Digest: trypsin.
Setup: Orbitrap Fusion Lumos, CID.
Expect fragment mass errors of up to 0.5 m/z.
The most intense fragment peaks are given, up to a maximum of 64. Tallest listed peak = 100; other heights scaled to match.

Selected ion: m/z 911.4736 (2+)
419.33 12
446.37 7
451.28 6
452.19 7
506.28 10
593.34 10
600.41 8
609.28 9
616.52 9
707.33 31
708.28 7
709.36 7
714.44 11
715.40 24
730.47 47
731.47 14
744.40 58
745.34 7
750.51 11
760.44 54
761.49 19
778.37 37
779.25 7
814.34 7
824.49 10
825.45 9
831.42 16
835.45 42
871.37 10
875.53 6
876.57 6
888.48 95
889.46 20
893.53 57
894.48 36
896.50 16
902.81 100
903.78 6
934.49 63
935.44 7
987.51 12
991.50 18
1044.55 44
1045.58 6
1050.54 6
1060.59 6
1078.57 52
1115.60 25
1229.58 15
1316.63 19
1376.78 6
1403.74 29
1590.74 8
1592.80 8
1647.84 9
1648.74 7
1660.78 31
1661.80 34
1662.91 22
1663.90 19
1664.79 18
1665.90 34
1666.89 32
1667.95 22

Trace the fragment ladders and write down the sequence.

The neutral mass of the precursor (m/z 911.4736, 2+) is 1820.933 Da.

Reading the y ions from the C-terminus, with water plus a proton (19.018) as the start:
y 446.37: +427.35 = a stretch of undetermined residues
y 744.40: +298.03 = a stretch of undetermined residues
y 831.42: +87.02 = S
y 888.48: +57.06 = G
y 987.51: +99.03 = V
y 1044.55: +57.04 = G
y 1115.60: +71.05 = A
y 1229.58: +113.98 = N
y 1316.63: +87.05 = S
y 1403.74: +87.11 = S
Gap from the last y ion to MH+: 418.20 = N with the terminal +304.21

b-ion series, N-terminus onward, starting at 1.007 (a proton):
b1 419.33: +418.32 = N with the terminal +304.21
b2 506.28: +86.95 = S
b3 593.34: +87.06 = S
b4 707.33: +113.99 = N
b5 778.37: +71.04 = A
b6 835.45: +57.08 = G
b7 934.49: +99.04 = V
b8 991.50: +57.01 = G
b9 1078.57: +87.07 = S
b 1376.78: +298.21 = a stretch of undetermined residues
b 1590.74: +213.96 = perhaps D + V, or L/I + T (order unknown)
b 1647.84: +57.10 = G
Subtracting water and the last b ion from MH+: 156.09 = R

Reading, N- to C-terminus: [TMTpro]-NSSNAGVGS[gap 298.21][gap 213.96]GR (unresolved stretches are given as masses).

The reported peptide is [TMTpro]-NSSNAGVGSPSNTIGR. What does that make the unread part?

PSN weighs 298.128, for the gap of 298.21.
TI weighs 214.132, for the gap of 213.96.
The peptide's calculated mass is 1820.930 Da.

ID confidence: 0.99
Fragment ions: {"902.81": "precursor-H2O^2", "888.48": "y9", "934.49": "b7", "744.40": "y7", "760.44": "b5-H2O", "1078.57": "b9", "1044.55": "y11", "835.45": "b6", "778.37": "b5", "707.33": "b4", "1403.74": "y15", "1115.60": "y12", "889.46": "y9 iso1", "761.49": "b5-H2O iso1", "1316.63": "y14", "991.50": "b8", "831.42": "y8", "1229.58": "y13", "987.51": "y10", "419.33": "b1", "750.51": "a5", "871.37": "y9-NH3", "506.28": "b2", "593.34": "b3", "1647.84": "b15", "1590.74": "b14", "935.44": "b7 iso1", "745.34": "y7 iso1", "814.34": "y8-NH3", "779.25": "b5 iso1", "1648.74": "b15 iso1", "708.28": "b4 iso1", "446.37": "y4", "1376.78": "b12", "1060.59": "b9-H2O", "1050.54": "a9", "1045.58": "y11 iso1"}